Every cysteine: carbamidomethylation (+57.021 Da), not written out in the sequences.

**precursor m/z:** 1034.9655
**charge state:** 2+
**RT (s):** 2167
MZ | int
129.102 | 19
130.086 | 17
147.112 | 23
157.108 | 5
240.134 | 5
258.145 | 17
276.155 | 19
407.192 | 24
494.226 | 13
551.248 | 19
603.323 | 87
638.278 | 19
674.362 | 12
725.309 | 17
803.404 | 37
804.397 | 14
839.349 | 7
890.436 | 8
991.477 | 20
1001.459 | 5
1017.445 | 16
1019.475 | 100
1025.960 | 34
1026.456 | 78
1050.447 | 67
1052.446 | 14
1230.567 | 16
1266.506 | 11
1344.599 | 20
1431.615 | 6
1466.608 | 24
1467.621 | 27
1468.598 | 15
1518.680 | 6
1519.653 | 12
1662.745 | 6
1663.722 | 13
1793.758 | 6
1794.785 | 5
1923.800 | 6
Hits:
* RIAFDAESEPNNSSGSMEK	0.99
Modifications: none
Elemental formula: C84H133N25O34S
Monoisotopic mass: 2067.9167 Da
Protein: Engulfment and cell motility protein 1 (ELMO1, Q92556)
Protein positions: 329-347
Protein's organism: Homo sapiens
Precursor neutral mass: 2067.916 Da
Stretches of unproven order: R1-D5, P10-N11
Assignments: y1 (147.112); y2 (276.155); y3 (407.192); y4 (494.226); y5 (551.248); y6 (638.278); y7 (725.309); y8 (839.349); y10 (1050.447); y12 (1266.506); y14 (1466.608); b5 (603.323); b6 (674.362); b7 (803.404); b8 (890.436); b9 (1019.475); b11 (1230.567); b12 (1344.599); b14 (1518.680); b16 (1662.745); b17 (1793.758); y1-18 (129.102); y1-17 (130.086); y2-18 (258.145); b9-18 (1001.459); a9 (991.477); prec-18(2+) (1025.960); prec-17(2+) (1026.456); y14+i (1467.621)

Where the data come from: The sample was taken from Homo sapiens. Experimental condition: extract: whole proteome; method: triplex SILAC (light/medium/heavy), basic reversed-phase fractionation, Q Exactive; silac mix: light lenalidomide 1 uM, medium lenalidomide 10 uM, heavy DMSO; fraction: 12. Proteins were subjected to digestion with trypsin. The spectra were recorded with HCD fragmentation.